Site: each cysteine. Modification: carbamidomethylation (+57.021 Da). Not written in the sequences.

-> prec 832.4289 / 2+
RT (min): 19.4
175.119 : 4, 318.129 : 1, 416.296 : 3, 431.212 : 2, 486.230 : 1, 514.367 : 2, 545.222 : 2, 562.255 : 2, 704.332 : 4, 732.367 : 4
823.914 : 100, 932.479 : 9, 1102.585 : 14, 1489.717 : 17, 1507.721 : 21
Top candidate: RGYNIQSLAVGNSER [0.90]
Modifications: none | Molecular formula: C69H114N24O24 | Theoretical neutral mass: 1662.8438 Da | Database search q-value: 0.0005 | Observed mass: 1662.843 Da | Residues the ladder does not order: G2-Q6, S7-L8, A9-V10, G11-E14
Assigned peaks: 175.119 is y1 | 562.255 is y5 | 1507.721 is y14 | 732.367 is b6 | 932.479 is b8 | 1102.585 is b10 | 1489.717 is b14 | 545.222 is y5-NH3 | 823.914 is precursor-NH3²⁺

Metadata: The sample under study is from Polytomella sp. SAG 198.80. Sample conditions: strain: SAG 198.80; material: cells; medium: HAP medium with acetate (1 gC/L); time: exponential growth phase. Protease used: trypsin. The mass spectrometer used for acquisition was Q Exactive HF.